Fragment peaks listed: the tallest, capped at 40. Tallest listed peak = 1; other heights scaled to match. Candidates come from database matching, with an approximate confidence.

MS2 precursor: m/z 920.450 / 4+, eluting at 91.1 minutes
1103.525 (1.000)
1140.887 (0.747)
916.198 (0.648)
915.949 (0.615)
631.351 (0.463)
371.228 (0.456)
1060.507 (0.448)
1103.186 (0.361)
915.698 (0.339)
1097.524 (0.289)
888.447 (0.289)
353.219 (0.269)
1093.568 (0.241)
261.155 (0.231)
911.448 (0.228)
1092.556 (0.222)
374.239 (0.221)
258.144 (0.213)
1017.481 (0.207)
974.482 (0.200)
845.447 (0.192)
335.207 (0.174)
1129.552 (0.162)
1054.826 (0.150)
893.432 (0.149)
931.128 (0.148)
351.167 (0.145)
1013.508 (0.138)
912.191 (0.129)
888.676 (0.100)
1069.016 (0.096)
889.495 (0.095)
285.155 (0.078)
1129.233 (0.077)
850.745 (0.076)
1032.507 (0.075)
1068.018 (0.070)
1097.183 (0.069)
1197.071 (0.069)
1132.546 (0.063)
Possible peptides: {"EKLQEEMLQREEAENTLQSFRQDVDNASLAR selected as M+1": "85%"}
Mods: none
Molecular formula: C152H249N47O57S
Cleavages seen: 12 of 30
Organism: Homo sapiens
Residues the ladder does not order: E1-K2, M7-Q9, E14-D23, V24-D25, N26-R31
Fragment ions:
258.144  b2
353.219  b3-H2O
371.228  b3
631.351  y6
845.447  y8
915.698  precursor-H2O^4+
915.949  precursor-NH3^4+
916.198  precursor-NH3^4+ 13C
974.482  y25^3+
1017.481  y26^3+
1032.507  y18^2+
1060.507  y27^3+
1068.018  y19^2+
1103.186  y28^3+
1103.525  y28^3+ 13C
1129.552  b9
1132.546  y20^2+
1140.887  y29^3+
1197.071  y21^2+

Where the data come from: The sample was prepared from Homo sapiens. Sample details: material: cultured cells; fraction: HILIC fraction 12. The digest was prepared with trypsin. Fragmentation was carried out by HCD.